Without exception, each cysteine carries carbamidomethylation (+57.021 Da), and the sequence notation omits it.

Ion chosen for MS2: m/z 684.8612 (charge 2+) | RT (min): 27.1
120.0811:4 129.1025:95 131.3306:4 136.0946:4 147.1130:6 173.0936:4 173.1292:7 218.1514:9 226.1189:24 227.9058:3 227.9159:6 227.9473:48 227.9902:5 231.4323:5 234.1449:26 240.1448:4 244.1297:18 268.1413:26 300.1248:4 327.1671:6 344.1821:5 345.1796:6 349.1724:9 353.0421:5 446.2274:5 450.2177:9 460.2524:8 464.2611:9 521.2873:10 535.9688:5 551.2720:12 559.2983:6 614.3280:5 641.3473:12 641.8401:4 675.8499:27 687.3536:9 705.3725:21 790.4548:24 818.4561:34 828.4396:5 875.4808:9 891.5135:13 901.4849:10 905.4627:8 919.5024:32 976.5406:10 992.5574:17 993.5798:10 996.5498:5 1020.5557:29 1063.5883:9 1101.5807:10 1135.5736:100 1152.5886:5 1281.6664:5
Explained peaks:
y2 234.14
y3 349.17
y4 450.22
y5 551.27
y9 905.46
y11 1101.58
b2 268.14
b4 464.26
b5 521.29
b7 705.37
b8 818.46
b9 919.50
b9(2+) 460.25
b10 1020.56
b11 1135.57
b7-H2O 687.35
b7-H2O(2+) 344.18
b9-H2O 901.48
a2 240.14
a8 790.45
a9 891.51
a10 992.56
parent-H2O(2+) 675.85
internal-DK 244.13
internal-TDK-H2O 327.17
internal-TDK 345.18
internal-TTDK 446.23
Best hit: (pyro)-QRPVGPSLTTDKS (prob. 0.99)
Mods: cyclisation to pyroglutamate on the N-terminus
Elemental formula: C58H97N17O21
Calculated mass: 1367.7045 Da
Explained intensity: 60%
Cleavages seen: 8 of 12
Organism: Heterocephalus glaber
Neutral mass: 1367.708 Da
Residues whose order the peaks leave open: Q1-R2, P3-V4, P6-S7, K12-S13

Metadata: Species in the dataset: Mus musculus and Heterocephalus glaber. The peptides result from digestion with trypsin. Peptides were fragmented with HCD and the spectra were recorded on Orbitrap Exploris 480.